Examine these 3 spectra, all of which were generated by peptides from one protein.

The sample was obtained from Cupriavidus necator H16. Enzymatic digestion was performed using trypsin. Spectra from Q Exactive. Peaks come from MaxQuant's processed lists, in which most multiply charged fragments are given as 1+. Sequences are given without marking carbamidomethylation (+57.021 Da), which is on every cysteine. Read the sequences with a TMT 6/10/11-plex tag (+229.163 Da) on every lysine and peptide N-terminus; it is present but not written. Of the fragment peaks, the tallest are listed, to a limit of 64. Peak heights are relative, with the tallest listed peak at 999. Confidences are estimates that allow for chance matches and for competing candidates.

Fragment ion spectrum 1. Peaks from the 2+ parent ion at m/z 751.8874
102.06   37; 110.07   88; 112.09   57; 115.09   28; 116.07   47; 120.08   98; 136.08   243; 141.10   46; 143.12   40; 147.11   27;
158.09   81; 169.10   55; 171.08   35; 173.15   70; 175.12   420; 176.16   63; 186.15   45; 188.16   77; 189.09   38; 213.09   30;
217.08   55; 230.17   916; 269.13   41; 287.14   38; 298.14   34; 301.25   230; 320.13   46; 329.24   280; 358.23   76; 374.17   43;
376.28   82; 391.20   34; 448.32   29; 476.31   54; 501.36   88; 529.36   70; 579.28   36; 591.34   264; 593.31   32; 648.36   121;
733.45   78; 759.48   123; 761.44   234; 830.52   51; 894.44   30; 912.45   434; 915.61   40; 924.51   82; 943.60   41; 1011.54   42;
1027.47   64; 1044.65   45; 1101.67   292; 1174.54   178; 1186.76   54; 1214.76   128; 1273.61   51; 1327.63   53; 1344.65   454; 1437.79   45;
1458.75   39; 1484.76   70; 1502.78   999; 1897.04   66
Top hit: VFDGLYSTSER
ID confidence: 99%
Also possible: n/a
Fragment annotation:
102.06   37 imm(E); 110.07   88 unknown; 112.09   57 imm(R-NH3); 115.09   28 unknown; 116.07   47 unknown; 120.08   98 imm(F); 136.08   243 imm(Y); 141.10   46 unknown; 143.12   40 unknown; 147.11   27 unknown;
158.09   81 y1-NH3; 169.10   55 unknown; 171.08   35 unknown; 173.15   70 unknown; 175.12   420 y1; 176.16   63 unknown; 186.15   45 unknown; 188.16   77 unknown; 189.09   38 unknown; 213.09   30 unknown;
217.08   55 unknown; 230.17   916 whole tag; 269.13   41 unknown; 287.14   38 y2-NH3; 298.14   34 unknown; 301.25   230 a1; 320.13   46 FDG internal; 329.24   280 b1; 358.23   76 unknown; 374.17   43 y3-NH3;
376.28   82 unknown; 391.20   34 y3; 448.32   29 a2; 476.31   54 b2; 501.36   88 unknown; 529.36   70 unknown; 579.28   36 y5; 591.34   264 b3; 593.31   32 unknown; 648.36   121 b4;
733.45   78 a5; 759.48   123 unknown; 761.44   234 b5; 830.52   51 unknown; 894.44   30 y8-H2O; 912.45   434 y8; 915.61   40 unknown; 924.51   82 b6; 943.60   41 unknown; 1011.54   42 b7;
1027.47   64 y9; 1044.65   45 unknown; 1101.67   292 unknown; 1174.54   178 y10; 1186.76   54 unknown; 1214.76   128 unknown; 1273.61   51 unknown; 1327.63   53 unknown; 1344.65   454 unknown; 1437.79   45 unknown;
1458.75   39 unknown; 1484.76   70 unknown; 1502.78   999 p; 1897.04   66 unknown

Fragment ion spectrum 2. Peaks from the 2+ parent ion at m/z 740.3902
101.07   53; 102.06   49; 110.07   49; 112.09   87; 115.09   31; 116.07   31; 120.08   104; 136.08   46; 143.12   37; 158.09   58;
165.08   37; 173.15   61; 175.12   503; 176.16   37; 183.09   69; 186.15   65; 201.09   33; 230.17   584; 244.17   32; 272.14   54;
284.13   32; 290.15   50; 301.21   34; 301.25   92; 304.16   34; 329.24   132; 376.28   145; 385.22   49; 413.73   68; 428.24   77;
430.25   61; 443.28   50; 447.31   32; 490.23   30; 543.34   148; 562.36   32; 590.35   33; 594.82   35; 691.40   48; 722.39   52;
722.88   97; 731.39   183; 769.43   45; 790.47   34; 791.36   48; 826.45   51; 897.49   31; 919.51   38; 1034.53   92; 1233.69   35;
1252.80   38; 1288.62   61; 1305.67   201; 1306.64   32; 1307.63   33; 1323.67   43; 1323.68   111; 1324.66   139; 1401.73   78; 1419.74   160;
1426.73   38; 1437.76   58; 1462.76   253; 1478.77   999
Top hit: VNFTVEDRDR
ID confidence: 99%
Also possible: n/a
Fragment annotation:
101.07   53 unknown; 102.06   49 imm(E); 110.07   49 unknown; 112.09   87 imm(R-NH3); 115.09   31 unknown; 116.07   31 unknown; 120.08   104 imm(F); 136.08   46 unknown; 143.12   37 unknown; 158.09   58 y1-NH3;
165.08   37 unknown; 173.15   61 unknown; 175.12   503 y1; 176.16   37 unknown; 183.09   69 unknown; 186.15   65 unknown; 201.09   33 unknown; 230.17   584 whole tag; 244.17   32 unknown; 272.14   54 y2-H2O;
284.13   32 unknown; 290.15   50 y2; 301.21   34 unknown; 301.25   92 a1; 304.16   34 unknown; 329.24   132 b1; 376.28   145 unknown; 385.22   49 unknown; 413.73   68 unknown; 428.24   77 y3-H2O;
430.25   61 unknown; 443.28   50 b2; 447.31   32 unknown; 490.23   30 unknown; 543.34   148 unknown; 562.36   32 a3; 590.35   33 b3; 594.82   35 unknown; 691.40   48 b4; 722.39   52 unknown;
722.88   97 unknown; 731.39   183 p-H2O++; 769.43   45 unknown; 790.47   34 b5; 791.36   48 unknown; 826.45   51 unknown; 897.49   31 unknown; 919.51   38 b6; 1034.53   92 b7; 1233.69   35 unknown;
1252.80   38 unknown; 1288.62   61 unknown; 1305.67   201 b9; 1306.64   32 unknown; 1307.63   33 unknown; 1323.67   43 unknown; 1323.68   111 unknown; 1324.66   139 unknown; 1401.73   78 unknown; 1419.74   160 unknown;
1426.73   38 unknown; 1437.76   58 unknown; 1462.76   253 unknown; 1478.77   999 unknown

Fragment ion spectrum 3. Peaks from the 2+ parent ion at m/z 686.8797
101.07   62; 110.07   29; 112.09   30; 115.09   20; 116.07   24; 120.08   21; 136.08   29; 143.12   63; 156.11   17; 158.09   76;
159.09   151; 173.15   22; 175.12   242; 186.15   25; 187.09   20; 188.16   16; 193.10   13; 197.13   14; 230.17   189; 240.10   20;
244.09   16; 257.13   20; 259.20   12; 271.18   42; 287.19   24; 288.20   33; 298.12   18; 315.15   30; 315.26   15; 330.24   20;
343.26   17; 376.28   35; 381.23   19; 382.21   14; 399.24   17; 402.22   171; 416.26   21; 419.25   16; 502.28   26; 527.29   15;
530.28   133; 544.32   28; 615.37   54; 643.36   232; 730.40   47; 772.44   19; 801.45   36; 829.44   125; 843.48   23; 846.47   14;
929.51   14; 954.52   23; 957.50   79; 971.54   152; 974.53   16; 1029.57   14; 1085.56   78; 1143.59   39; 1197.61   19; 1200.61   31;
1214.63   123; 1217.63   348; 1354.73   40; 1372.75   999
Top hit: GDQLWQQLR
ID confidence: 99%
Also possible: n/a
Fragment annotation:
101.07   62 imm(Q); 110.07   29 unknown; 112.09   30 imm(R-NH3); 115.09   20 unknown; 116.07   24 unknown; 120.08   21 unknown; 136.08   29 unknown; 143.12   63 unknown; 156.11   17 unknown; 158.09   76 y1-NH3;
159.09   151 imm(W); 173.15   22 unknown; 175.12   242 y1; 186.15   25 unknown; 187.09   20 unknown; 188.16   16 unknown; 193.10   13 unknown; 197.13   14 unknown; 230.17   189 whole tag; 240.10   20 unknown;
244.09   16 DQ internal; 257.13   20 QQ internal; 259.20   12 a1; 271.18   42 y2-NH3; 287.19   24 b1; 288.20   33 y2; 298.12   18 unknown; 315.15   30 WQ internal; 315.26   15 unknown; 330.24   20 unknown;
343.26   17 unknown; 376.28   35 unknown; 381.23   19 unknown; 382.21   14 unknown; 399.24   17 y3-NH3; 402.22   171 b2; 416.26   21 y3; 419.25   16 unknown; 502.28   26 a3; 527.29   15 y4-NH3;
530.28   133 b3; 544.32   28 y4; 615.37   54 a4; 643.36   232 b4; 730.40   47 y5; 772.44   19 unknown; 801.45   36 a5; 829.44   125 b5; 843.48   23 y6; 846.47   14 unknown;
929.51   14 a6; 954.52   23 y7-NH3; 957.50   79 b6; 971.54   152 y7; 974.53   16 unknown; 1029.57   14 unknown; 1085.56   78 b7; 1143.59   39 unknown; 1197.61   19 unknown; 1200.61   31 unknown;
1214.63   123 unknown; 1217.63   348 unknown; 1354.73   40 unknown; 1372.75   999 p

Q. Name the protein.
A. Outer membrane protein assembly factor BamC (bamC, Q0KCC5).

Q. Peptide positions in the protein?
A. GDQLWQQLR (126-134), VFDGLYSTSER (177-187), VNFTVEDRDR (321-330).

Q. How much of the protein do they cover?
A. 30 of 408 residues (7%).